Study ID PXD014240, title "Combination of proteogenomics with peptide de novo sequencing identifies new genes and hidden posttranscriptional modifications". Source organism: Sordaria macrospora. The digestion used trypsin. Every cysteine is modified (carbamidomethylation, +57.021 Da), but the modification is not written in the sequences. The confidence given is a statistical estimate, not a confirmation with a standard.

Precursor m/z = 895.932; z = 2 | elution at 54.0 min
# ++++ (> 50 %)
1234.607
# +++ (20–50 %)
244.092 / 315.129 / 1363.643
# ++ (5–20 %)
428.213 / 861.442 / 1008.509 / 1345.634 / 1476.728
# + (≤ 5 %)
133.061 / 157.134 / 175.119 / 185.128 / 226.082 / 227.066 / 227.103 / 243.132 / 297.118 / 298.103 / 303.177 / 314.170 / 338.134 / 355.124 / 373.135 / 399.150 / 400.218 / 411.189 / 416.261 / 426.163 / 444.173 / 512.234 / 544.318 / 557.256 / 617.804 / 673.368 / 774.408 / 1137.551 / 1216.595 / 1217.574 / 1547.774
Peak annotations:
y1 +R	175.119
y2 +Q	303.177
y3 +L	416.261
y4 +Q	544.318
y5 +E	673.368
y6 +T	774.408
y7 +S	861.442
y8 +F	1008.509
y9 +E	1137.551
y10 +P	1234.607
y10++	617.804
y11 +E	1363.643
y12 +I	1476.728
y13 +A	1547.774
b2 +DQ	244.092
b3 +A	315.129
b4 +I	428.213
b5 +E	557.256
y10-H2O	1216.595
y10-NH3	1217.574
y11-H2O	1345.634
b2-H2O	226.082
b2-NH3	227.066
b3-H2O	297.118
b3-NH3	298.103
b4-NH3	411.189
a4	400.218
int. AI-CO	157.134
int. AI	185.128
int. EP	227.103
int. IE	243.132
int. AIE	314.170
Match: DQAIEPEFSTEQLQR
Probability: 0.99
Mods: none
Calculated mass: 1789.8483 Da
Matched intensity: 95%
Cleavages seen: 13 of 14
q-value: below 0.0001
Protein's organism: Sordaria macrospora
Neutral mass: 1789.849 Da
Order not fixed by the main ion series: D1-Q2